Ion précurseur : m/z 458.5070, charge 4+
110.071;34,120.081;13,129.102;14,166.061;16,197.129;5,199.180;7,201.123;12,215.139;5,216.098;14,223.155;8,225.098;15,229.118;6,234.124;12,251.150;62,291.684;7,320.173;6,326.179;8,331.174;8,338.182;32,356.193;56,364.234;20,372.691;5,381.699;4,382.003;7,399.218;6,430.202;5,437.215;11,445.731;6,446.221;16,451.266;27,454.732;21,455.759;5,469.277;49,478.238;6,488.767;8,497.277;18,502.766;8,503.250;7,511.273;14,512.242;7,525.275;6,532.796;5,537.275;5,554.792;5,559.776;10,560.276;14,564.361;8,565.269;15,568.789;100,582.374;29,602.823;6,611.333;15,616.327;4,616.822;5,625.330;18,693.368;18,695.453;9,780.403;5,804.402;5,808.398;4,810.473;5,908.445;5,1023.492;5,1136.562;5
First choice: SSRFSKSQLDIIIHSL
Match confidence: 99%
Other contenders: n/a
Monoisotopic mass: 1829.9999 Da
Mass error: -0.6 ppm
Explained intensity: 74%
Bond coverage: 11 of 15
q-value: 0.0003
Source protein: X-ray repair cross-complementing protein 5 (XRCC5, P13010)
Location: 139-154
Taxon: Homo sapiens
What each peak is: 110.071 imm(H); 120.081 imm(F); 201.123 y2-H2O+; 216.098 int SQ; 223.155 int IH-CO; 225.098 int HS; 229.118 int LD; 251.150 int IH; 291.684 y5++; 331.174 b3+; 338.182 y3-H2O+; 356.193 y3+; 364.234 int IIH; 381.699 b7-H2O++; 445.731 b8-H2O++; 446.221 b8-NH3++; 451.266 y4-H2O+; 454.732 b8++; 469.277 y4+; 478.238 b4+; 502.766 b9-NH3++; 511.273 b9++; 537.275 a5+; 559.776 b10-H2O++; 560.276 b10-NH3++; 564.361 y5-H2O+; 565.269 b5+; 568.789 b10++; 616.327 b11-H2O++; 616.822 b11-NH3++; 625.330 b11++; 693.368 b6+; 695.453 y6+; 780.403 b7+; 810.473 y7+; 908.445 b8+; 1136.562 b10+

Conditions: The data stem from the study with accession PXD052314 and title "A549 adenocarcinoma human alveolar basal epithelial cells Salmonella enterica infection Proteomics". The study's record names Escherichia coli and Homo sapiens. No protease digestion was performed before the peptides were measured. The instrument in this experiment was Orbitrap Exploris 480; ions were fragmented by HCD.